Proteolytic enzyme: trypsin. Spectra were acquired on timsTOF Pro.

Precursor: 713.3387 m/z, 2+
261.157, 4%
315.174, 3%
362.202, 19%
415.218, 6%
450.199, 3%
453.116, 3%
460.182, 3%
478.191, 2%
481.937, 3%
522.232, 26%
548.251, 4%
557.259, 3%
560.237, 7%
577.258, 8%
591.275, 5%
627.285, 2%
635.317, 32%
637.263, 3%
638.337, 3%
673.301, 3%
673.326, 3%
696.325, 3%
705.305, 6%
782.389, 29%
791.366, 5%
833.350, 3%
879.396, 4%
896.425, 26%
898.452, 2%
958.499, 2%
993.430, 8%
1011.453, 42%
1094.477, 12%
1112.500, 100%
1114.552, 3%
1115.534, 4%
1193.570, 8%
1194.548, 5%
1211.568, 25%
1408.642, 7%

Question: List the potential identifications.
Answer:
* DVVTDNFLC[Carbamidomethyl]TGGK [secure]

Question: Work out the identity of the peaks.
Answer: 261.157 [y(3)], 362.202 [y(4)], 522.232 [y(5)], 635.317 [y(6)], 782.389 [y(7)], 896.425 [y(8)], 1011.453 [y(9)], 1112.500 [y(10)], 1211.568 [y(11)], 415.218 [b(4)], 879.396 [y(8)-NH3], 1194.548 [y(11)-NH3], 478.191 [int(TDNF)]

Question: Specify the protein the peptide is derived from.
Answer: C3/C5 convertase (LOC106563698, A0A1S3L2E5, Salmo salar), residues 673 to 685; number of other genes with the same peptide: 1.

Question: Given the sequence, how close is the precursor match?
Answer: Expected m/z 713.3376; deviation +1.6 ppm.

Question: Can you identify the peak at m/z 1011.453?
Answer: Peak at m/z 1011.453, assigned y(9): the last 9 residues (DNFLCTGGK), charge 1+.